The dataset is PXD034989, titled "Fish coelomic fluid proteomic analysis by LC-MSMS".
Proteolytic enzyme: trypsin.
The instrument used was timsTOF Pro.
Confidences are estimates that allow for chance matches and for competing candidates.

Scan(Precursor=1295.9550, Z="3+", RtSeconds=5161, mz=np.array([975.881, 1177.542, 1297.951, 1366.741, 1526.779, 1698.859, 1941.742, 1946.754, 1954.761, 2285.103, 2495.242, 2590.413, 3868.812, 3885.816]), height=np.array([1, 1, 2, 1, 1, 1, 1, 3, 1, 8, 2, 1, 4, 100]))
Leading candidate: EIIC[+57.0215]QSNGEWSSPIPTC[+57.0215]VEATC[+57.0215]LPQWSTTVGHLK (prob. 0.60)
Measured neutral mass: 3884.843 Da
Fragment annotation:
  3885.82 prec
  2285.10 y20
  2495.24 y22
  1698.86 y15
  1366.74 y12
  1177.54 y31(3+)
  1526.78 y13